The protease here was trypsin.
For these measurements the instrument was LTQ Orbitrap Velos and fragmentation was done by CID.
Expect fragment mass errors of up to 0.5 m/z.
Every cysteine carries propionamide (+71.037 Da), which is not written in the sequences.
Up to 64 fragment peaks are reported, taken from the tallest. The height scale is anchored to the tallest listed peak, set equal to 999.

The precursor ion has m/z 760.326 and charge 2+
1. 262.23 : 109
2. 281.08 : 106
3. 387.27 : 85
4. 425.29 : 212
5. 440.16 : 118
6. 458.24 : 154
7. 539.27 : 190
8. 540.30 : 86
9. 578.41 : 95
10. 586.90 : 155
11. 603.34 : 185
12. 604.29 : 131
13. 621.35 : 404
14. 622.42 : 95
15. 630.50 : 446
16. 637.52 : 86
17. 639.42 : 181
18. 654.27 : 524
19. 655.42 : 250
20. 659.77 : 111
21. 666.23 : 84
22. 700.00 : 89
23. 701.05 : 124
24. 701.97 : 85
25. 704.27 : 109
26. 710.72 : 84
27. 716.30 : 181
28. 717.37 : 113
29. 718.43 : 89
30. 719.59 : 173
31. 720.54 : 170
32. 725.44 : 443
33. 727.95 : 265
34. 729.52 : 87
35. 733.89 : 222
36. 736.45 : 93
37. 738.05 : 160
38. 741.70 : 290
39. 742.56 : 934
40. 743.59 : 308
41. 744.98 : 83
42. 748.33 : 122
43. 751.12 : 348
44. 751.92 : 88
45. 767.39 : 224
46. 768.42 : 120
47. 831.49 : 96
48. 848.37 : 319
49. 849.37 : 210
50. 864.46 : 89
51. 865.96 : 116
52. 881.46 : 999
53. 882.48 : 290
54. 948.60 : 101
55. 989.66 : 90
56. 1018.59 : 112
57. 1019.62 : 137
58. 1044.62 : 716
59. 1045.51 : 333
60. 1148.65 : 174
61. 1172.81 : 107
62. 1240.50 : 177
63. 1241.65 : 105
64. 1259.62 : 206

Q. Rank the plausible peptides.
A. EMSQYNLDNYSR [confident]

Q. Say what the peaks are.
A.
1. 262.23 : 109 y2
2. 281.08 : 106 none
3. 387.27 : 85 none
4. 425.29 : 212 y3
5. 440.16 : 118 none
6. 458.24 : 154 b4-H2O
7. 539.27 : 190 y4
8. 540.30 : 86 y4 iso1
9. 578.41 : 95 none
10. 586.90 : 155 y9++
11. 603.34 : 185 none
12. 604.29 : 131 none
13. 621.35 : 404 b5-H2O or y10-H2O++
14. 622.42 : 95 none
15. 630.50 : 446 y10++
16. 637.52 : 86 none
17. 639.42 : 181 b5
18. 654.27 : 524 y5
19. 655.42 : 250 y5 iso1
20. 659.77 : 111 none
21. 666.23 : 84 none
22. 700.00 : 89 none
23. 701.05 : 124 none
24. 701.97 : 85 none
25. 704.27 : 109 none
26. 710.72 : 84 none
27. 716.30 : 181 none
28. 717.37 : 113 none
29. 718.43 : 89 none
30. 719.59 : 173 none
31. 720.54 : 170 none
32. 725.44 : 443 none
33. 727.95 : 265 none
34. 729.52 : 87 none
35. 733.89 : 222 none
36. 736.45 : 93 none
37. 738.05 : 160 none
38. 741.70 : 290 none
39. 742.56 : 934 none
40. 743.59 : 308 none
41. 744.98 : 83 none
42. 748.33 : 122 none
43. 751.12 : 348 precursor-H2O++
44. 751.92 : 88 none
45. 767.39 : 224 y6
46. 768.42 : 120 y6 iso1
47. 831.49 : 96 none
48. 848.37 : 319 b7-H2O
49. 849.37 : 210 none
50. 864.46 : 89 y7-NH3
51. 865.96 : 116 none
52. 881.46 : 999 y7
53. 882.48 : 290 y7 iso1
54. 948.60 : 101 none
55. 989.66 : 90 none
56. 1018.59 : 112 none
57. 1019.62 : 137 none
58. 1044.62 : 716 y8
59. 1045.51 : 333 y8 iso1
60. 1148.65 : 174 none
61. 1172.81 : 107 none
62. 1240.50 : 177 b10-H2O
63. 1241.65 : 105 none
64. 1259.62 : 206 y10

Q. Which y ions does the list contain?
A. y2, y3, y4, y5, y6, y7, y8, y9 and y10.